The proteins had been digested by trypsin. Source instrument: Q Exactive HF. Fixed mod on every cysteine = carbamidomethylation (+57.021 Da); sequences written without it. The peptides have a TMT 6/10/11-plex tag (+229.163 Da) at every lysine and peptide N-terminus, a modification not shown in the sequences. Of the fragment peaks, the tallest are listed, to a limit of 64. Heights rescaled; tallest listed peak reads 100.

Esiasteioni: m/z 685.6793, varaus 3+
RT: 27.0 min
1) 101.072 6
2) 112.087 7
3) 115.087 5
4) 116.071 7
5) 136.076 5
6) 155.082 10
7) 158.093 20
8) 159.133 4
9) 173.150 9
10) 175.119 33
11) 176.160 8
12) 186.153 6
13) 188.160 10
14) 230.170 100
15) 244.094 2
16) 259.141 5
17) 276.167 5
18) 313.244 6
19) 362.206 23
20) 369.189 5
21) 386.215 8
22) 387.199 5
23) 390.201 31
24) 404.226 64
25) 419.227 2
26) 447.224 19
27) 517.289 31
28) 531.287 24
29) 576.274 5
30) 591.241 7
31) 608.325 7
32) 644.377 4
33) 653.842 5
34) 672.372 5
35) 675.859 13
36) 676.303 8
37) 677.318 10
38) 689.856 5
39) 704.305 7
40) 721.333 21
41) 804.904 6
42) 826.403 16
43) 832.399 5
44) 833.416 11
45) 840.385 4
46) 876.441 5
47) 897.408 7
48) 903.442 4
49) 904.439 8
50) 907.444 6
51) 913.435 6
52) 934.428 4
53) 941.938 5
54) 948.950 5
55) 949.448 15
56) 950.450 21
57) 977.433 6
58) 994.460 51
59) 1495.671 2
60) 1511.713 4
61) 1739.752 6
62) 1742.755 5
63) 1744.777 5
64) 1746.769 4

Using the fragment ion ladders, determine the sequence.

The precursor at m/z 685.6793, charge 3+, has a neutral mass of 2054.016 Da.

The y-ion series, read from the C-terminus, with a start of 19.018 (water plus a proton):
y1 175.119: +156.101 = R
y2 276.167: +101.048 = T
y3 404.226: +128.059 = Q
y5 576.274: +172.048 = perhaps D + G (order unknown)
y6 677.318: +101.044 = T
y7 840.385: +163.067 = Y
y8 897.408: +57.023 = G
y9 994.460: +97.052 = P
From the end of the y ladder to the whole peptide (MH+): 1060.56 = an unassigned stretch

From the N-terminus, the b series, with one proton (1.007) as its origin:
b1 390.201: +389.194 = C(+57.02) with the terminal +229.16
b2 447.224: +57.023 = G
b4 704.305: +257.081 = perhaps C(+57.02) + P (order unknown)

Joining the ladders at b 704.305 and y 994.460: 357.27 = K(+229.16)

What the steps support is CG[257.081 Da]KPGYT[172.048 Da]QTR; they leave the rest open.

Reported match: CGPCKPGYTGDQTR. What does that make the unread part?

The gap of 257.081 is PC(cam), calculated 257.083.
The gap of 172.048 is GD, calculated 172.048.
Peptide mass: 2054.008 Da (calculated).

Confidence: secure, 99%
Identified fragments: whole tag 230.170, y3 404.226, y9 994.460, y1 175.119, b1 390.201, b5++ 531.287, a1 362.206, y1-NH3 158.093, b2 447.224, b11++ 826.403, y13++ 833.416, y6 677.318, internal-GP 155.082, y3-H2O 386.215, y8 897.408, b7++ 608.325, internal-PGYTGD 591.241, immonium R-NH3 112.087, b4 704.305, y9-NH3 977.433, immonium Q 101.072, y12++ 804.904, y3-NH3 387.199, internal-GPCK 672.372, immonium Y 136.076, y5 576.274, b8++ 689.856, y2 276.167, y2-NH3 259.141, y7 840.385, a2 419.227, internal-DQ 244.094